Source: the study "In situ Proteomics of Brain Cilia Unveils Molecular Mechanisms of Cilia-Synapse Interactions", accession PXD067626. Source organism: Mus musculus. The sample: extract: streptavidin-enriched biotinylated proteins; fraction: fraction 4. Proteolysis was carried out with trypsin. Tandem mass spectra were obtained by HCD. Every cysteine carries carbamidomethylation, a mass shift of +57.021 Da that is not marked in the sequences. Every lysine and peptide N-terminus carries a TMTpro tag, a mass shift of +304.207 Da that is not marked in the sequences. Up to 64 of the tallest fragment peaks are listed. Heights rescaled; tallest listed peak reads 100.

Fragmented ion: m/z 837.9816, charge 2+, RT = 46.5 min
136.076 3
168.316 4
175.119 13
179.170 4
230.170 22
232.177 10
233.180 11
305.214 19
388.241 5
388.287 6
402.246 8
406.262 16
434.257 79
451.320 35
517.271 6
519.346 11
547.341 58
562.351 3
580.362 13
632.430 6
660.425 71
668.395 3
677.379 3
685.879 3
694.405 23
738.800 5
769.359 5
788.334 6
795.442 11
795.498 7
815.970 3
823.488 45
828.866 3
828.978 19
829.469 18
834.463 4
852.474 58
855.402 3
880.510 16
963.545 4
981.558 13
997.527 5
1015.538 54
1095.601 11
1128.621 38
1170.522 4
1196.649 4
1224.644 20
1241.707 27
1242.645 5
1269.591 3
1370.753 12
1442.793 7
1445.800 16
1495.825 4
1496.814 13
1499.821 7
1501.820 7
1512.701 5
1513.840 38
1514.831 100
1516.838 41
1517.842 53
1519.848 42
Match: EILYGTNEK
Confidence: high
Close rivals: nothing close
Modified residues: only the fixed ones
Monoisotopic mass: 1673.9485 Da
Share of listed intensity explained: 58%
Backbone bonds with an ion: 8 of 8
Source protein: Calcium-binding protein 39 (Cab39, Q06138)
Protein positions: 52-60
Residues whose order the peaks leave open: none
Identified fragments: 136.08: imm(Y); 305.21: intact tag; 406.26: a1+; 434.26: b1+; 451.32: y1+; 519.35: a2+; 547.34: b2+; 562.35: y2-H2O+; 580.36: y2+; 632.43: a3+; 660.43: b3+; 677.38: y3-NH3+; 694.41: y3+; 795.50: a4+; 823.49: b4+; 828.98: parent-H2O++; 829.47: parent-NH3++; 834.46: y5-H2O+; 852.47: y5+; 880.51: b5+; 963.55: b6-H2O+; 981.56: b6+; 997.53: y6-H2O+; 1015.54: y6+; 1095.60: b7+; 1128.62: y7+; 1196.65: a8+; 1224.64: b8+; 1241.71: y8+